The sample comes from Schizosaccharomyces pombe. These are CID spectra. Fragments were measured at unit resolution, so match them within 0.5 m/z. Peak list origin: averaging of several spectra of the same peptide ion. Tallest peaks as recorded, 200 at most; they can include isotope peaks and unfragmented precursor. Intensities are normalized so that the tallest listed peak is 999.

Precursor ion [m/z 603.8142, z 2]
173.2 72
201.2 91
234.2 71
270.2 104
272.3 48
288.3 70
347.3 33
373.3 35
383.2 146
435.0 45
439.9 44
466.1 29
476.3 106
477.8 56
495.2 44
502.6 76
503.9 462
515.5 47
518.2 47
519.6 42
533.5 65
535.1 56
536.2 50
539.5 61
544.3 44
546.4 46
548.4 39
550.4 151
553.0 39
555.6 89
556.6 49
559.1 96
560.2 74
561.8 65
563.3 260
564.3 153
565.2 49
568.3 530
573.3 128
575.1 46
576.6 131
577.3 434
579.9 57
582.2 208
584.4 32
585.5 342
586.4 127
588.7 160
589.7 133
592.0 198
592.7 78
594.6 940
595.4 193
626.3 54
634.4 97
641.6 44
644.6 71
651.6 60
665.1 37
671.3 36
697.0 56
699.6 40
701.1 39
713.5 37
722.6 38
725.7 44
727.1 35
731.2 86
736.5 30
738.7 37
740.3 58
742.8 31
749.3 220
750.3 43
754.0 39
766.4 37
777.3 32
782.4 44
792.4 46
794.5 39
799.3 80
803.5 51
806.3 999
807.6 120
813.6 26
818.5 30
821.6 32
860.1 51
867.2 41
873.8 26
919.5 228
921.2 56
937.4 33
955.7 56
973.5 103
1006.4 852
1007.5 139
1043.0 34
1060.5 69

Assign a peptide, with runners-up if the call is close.
SISLGDASEISK
Confidence: confident
Other candidates: none found

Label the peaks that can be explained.
234.2 y2, 347.3 y3, 476.3 y4, 563.3 y5, 634.4 y6, 749.3 y7, 806.3 y8, 919.5 y9, 1006.4 y10, 503.9 y10 2+, 201.2 b2, 288.3 b3, 573.3 b6, 973.5 b10, 1060.5 b11, 270.2 b3-H2O, 383.2 b4-H2O, 626.3 b7-H2O, 173.2 a2, 373.3 a4, 594.6 prec-H2O 2+, 750.3 y7 iso1, 1007.5 y10 iso1